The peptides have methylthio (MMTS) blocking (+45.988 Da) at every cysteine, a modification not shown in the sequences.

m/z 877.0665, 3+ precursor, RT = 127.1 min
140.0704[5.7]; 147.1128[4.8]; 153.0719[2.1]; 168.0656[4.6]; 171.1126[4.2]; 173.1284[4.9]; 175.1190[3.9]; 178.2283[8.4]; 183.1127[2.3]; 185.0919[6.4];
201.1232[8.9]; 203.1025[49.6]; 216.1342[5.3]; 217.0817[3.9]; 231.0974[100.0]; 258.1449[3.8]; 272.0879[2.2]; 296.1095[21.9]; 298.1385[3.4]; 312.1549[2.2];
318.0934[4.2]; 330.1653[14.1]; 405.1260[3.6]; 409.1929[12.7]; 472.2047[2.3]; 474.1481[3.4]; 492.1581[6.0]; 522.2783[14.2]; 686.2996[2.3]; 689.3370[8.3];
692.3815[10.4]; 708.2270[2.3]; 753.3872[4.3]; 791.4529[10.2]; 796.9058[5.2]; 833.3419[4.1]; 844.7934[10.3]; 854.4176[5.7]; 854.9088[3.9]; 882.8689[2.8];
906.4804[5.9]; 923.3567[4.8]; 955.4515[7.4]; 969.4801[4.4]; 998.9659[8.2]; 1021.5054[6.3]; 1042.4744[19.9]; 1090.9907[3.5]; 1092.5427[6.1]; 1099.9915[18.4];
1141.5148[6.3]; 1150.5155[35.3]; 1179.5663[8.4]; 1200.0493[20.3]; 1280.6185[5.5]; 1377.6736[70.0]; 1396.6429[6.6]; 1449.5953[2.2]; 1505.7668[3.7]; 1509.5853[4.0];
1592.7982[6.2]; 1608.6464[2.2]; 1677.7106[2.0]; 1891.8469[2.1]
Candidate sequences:
1) TEVTDSSSDDSKPTSADDVGILICK, 99%
Modified residues: only the fixed ones
Chemical formula: C106H177N27O46S2
Monoisotopic mass: 2628.1782 Da
Mass error: -0.2 ppm
Bonds covered: 21 of 24
Taxon: Mus musculus
Measured neutral mass: 2628.178 Da
Order taken from the database: T1-E2, S8-D9, G20-I21
Peak identities: [(147.1128, "y1"), (171.1126, "int GI"), (173.1284, "int VT-28"), (183.1127, "int VT-18"), (201.1232, "int VT"), (203.1025, "a2"), (216.1342, "int SK"), (217.0817, "int TD"), (231.0974, "b2"), (296.1095, "y2"), (312.1549, "b3-18"), (318.0934, "int SDD"), (330.1653, "b3"), (405.1260, "int SSDD"), (409.1929, "y3"), (472.2047, "int PTSAD"), (522.2783, "y4"), (689.3370, "y13^2+"), (692.3815, "y6"), (753.3872, "y14^2+"), (791.4529, "y7"), (796.9058, "y15^2+"), (854.4176, "y16^2+"), (906.4804, "y8"), (955.4515, "y18^2+"), (998.9659, "y19^2+"), (1021.5054, "y9"), (1042.4744, "y20^2+"), (1090.9907, "y21-18^2+"), (1092.5427, "y10"), (1099.9915, "y21^2+"), (1141.5148, "y22-18^2+"), (1150.5155, "y22^2+"), (1179.5663, "y11"), (1200.0493, "y23^2+"), (1280.6185, "y12"), (1377.6736, "y13"), (1505.7668, "y14"), (1592.7982, "y15")]

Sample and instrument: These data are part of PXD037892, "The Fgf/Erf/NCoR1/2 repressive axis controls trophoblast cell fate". The sample analysed here came from Mus musculus. Recorded for this sample: strain: TSGFP trophoblast stem cell line; material: trophoblast stem cells; genotype: Tbl1x-3xFlag overexpression; treatment: PD0325901; dose: 3 µM; extract: anti-FLAG co-immunoprecipitation of nuclear extract, on-bead digest; method: Orbitrap Fusion Lumos. Digestion of the proteins employed trypsin. For these spectra the fragmentation method was HCD.